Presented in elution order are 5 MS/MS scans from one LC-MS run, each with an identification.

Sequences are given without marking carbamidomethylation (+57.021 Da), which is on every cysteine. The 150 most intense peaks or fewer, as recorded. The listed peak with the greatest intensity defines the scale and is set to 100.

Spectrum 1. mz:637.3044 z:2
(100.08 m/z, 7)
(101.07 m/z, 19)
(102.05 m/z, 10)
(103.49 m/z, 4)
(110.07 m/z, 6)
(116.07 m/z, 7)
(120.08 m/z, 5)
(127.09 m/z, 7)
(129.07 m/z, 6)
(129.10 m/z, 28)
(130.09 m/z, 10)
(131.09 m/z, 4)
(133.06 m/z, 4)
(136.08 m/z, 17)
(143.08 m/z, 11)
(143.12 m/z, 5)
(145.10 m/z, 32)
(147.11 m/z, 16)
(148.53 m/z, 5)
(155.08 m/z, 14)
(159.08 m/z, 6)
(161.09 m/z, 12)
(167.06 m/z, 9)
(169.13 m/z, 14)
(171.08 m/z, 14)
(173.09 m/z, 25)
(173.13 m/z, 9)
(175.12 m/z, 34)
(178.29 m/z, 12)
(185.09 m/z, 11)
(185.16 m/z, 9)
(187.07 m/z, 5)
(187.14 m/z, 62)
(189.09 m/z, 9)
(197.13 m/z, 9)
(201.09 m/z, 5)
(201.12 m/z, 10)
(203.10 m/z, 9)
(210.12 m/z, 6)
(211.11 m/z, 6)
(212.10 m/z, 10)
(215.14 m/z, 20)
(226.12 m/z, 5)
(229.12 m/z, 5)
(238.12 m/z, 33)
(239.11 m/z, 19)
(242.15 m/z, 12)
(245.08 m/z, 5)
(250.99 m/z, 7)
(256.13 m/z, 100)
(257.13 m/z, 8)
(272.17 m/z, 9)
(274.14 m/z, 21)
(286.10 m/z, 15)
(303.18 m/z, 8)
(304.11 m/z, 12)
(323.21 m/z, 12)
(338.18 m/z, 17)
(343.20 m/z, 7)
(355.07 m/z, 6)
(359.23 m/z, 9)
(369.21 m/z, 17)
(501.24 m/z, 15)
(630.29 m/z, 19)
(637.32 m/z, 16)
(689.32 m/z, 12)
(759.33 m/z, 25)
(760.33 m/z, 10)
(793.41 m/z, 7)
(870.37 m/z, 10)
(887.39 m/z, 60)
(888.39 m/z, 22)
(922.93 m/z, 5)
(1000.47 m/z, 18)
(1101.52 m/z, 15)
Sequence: ATTIQEEYYR (near certain)
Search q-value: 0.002
Ions assigned: 101.07 -> imm(Q), 102.05 -> imm(E), 136.08 -> imm(Y), 145.10 -> a2, 155.08 -> b2-H2O, 173.09 -> b2, 175.12 -> y1, 185.09 -> int. TT-H2O, 187.14 -> int. TI-CO, 197.13 -> int. TI-H2O, 203.10 -> int. TT, 215.14 -> int. TI, 242.15 -> int. IQ, 256.13 -> b3-H2O, 257.13 -> b3-H2O+i, 274.14 -> b3, 338.18 -> y2, 343.20 -> int. TIQ, 369.21 -> b4-H2O, 501.24 -> y3, 630.29 -> y4, 759.33 -> y5, 760.33 -> y5+i, 887.39 -> y6, 888.39 -> y6+i, 1000.47 -> y7, 1101.52 -> y8

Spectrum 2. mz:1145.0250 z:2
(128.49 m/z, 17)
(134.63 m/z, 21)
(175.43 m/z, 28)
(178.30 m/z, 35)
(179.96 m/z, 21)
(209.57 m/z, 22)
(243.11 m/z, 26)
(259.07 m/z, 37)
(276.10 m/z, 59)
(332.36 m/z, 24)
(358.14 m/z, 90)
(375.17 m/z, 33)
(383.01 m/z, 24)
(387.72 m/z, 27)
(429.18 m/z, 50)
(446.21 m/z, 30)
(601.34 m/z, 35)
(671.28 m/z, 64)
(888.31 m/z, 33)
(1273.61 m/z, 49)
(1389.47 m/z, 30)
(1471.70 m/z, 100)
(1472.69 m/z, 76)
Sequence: QM(ox)VAGNAEPTPETTEDAQNIR with an M+1 precursor (very likely)
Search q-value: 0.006
Ions assigned: 259.07 -> b2-NH3, 276.10 -> b2, 358.14 -> b3-NH3, 375.17 -> b3, 429.18 -> b4-NH3, 446.21 -> b4, 601.34 -> y5, 671.28 -> b7-NH3, 1273.61 -> y11, 1471.70 -> y13

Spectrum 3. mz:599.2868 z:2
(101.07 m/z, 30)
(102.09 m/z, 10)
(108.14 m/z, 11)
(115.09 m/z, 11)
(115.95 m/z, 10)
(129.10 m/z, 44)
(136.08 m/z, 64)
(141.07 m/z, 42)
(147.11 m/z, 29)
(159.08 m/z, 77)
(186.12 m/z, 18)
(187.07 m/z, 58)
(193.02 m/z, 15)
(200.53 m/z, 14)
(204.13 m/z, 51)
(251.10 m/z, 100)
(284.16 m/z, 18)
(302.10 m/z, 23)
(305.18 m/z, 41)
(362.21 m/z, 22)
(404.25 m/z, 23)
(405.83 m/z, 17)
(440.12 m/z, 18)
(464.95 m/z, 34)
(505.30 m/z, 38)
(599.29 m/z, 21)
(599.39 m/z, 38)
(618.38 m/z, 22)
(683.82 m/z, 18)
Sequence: ADDDYLTVTGK (near certain)
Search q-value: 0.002
Ions assigned: 129.10 -> y1-H2O, 136.08 -> imm(Y), 147.11 -> y1, 159.08 -> a2, 186.12 -> y2-H2O, 187.07 -> b2, 204.13 -> y2, 302.10 -> b3, 305.18 -> y3, 404.25 -> y4, 505.30 -> y5, 599.29 -> p^2, 618.38 -> y6

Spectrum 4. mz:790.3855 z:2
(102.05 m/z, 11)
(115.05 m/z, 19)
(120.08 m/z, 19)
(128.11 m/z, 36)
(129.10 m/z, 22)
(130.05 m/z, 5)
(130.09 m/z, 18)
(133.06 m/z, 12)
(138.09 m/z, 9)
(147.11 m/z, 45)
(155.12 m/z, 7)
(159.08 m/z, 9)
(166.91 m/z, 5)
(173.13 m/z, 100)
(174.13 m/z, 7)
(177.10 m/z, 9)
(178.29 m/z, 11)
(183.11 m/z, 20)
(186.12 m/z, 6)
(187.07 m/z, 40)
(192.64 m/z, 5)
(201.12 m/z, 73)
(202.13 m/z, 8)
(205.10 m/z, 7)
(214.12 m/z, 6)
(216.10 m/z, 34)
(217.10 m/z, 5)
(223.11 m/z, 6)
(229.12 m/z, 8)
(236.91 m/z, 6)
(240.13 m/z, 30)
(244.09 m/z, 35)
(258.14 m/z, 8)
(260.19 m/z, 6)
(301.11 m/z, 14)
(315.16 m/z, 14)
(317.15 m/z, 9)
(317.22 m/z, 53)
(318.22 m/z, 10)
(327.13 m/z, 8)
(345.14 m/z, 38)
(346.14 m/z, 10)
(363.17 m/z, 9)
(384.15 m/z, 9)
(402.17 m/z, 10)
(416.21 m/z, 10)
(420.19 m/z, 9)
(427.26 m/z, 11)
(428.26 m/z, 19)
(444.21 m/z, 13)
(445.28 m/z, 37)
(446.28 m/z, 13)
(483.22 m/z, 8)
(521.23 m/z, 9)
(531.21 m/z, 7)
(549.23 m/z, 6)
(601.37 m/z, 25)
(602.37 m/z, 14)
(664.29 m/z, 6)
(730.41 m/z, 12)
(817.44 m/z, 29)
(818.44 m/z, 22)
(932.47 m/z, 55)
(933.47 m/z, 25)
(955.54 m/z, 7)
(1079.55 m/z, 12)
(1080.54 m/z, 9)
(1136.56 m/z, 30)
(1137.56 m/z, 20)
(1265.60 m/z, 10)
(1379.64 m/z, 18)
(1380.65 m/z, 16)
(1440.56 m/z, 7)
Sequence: VTGGEGFN(deam)SEGVQGLK (near certain)
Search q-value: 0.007
Ions assigned: 102.05 -> imm(E), 115.05 -> int. GG, 120.08 -> imm(F), 129.10 -> y1-H2O, 130.09 -> y1-NH3, 147.11 -> y1, 159.08 -> int. TG, 173.13 -> a2, 174.13 -> a2+i, 177.10 -> int. GF-CO, 183.11 -> b2-H2O, 187.07 -> int. GE, 201.12 -> b2, 202.13 -> b2+i, 205.10 -> int. GF, 216.10 -> int. TGG, 217.10 -> int. TGG+i, 240.13 -> b3-H2O, 244.09 -> int. GGE, 258.14 -> b3, 260.19 -> y2, 301.11 -> int. GGEG, 315.16 -> b4, 317.22 -> y3, 318.22 -> y3+i, 345.14 -> int. TGGE, 346.14 -> int. TGGE+i, 416.21 -> a5, 427.26 -> y4-H2O, 444.21 -> b5, 445.28 -> y4, 483.22 -> b6-H2O, 601.37 -> y6, 602.37 -> y6+i, 730.41 -> y7, 817.44 -> y8, 818.44 -> y8+i, 932.47 -> y9, 933.47 -> y9+i, 1136.56 -> y11, 1137.56 -> y11+i, 1265.60 -> y12, 1379.64 -> y14, 1380.65 -> y14+i

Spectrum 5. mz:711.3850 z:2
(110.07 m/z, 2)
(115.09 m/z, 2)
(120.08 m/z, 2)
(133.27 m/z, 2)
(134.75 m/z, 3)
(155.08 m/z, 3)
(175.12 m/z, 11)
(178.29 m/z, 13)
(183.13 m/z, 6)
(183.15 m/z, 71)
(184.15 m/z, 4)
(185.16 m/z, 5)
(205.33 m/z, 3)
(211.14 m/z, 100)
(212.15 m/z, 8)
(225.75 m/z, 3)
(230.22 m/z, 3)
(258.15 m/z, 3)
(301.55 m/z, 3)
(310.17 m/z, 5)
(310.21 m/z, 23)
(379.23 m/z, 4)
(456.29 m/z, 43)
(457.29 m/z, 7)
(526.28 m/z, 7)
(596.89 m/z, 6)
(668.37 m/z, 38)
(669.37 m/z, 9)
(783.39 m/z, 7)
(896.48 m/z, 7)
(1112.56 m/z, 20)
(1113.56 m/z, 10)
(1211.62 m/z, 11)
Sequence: PLVSELDPDAPIR (near certain)
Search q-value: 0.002
Ions assigned: 175.12 -> y1, 183.15 -> a2, 184.15 -> a2+i, 211.14 -> b2, 212.15 -> b2+i, 310.21 -> b3, 379.23 -> b4-H2O, 456.29 -> y4, 457.29 -> y4+i, 526.28 -> b5, 668.37 -> y6, 669.37 -> y6+i, 783.39 -> y7, 896.48 -> y8, 1112.56 -> y10, 1113.56 -> y10+i, 1211.62 -> y11

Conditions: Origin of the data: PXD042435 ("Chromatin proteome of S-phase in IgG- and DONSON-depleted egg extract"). Origin (species): Xenopus laevis. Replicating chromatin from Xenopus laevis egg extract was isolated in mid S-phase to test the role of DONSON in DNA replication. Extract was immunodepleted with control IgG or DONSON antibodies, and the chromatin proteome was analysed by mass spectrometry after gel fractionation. Recorded for this sample: material: egg extract replicating chromatin; fraction: band 06. The digestion used trypsin. Data were collected on Orbitrap Fusion Lumos.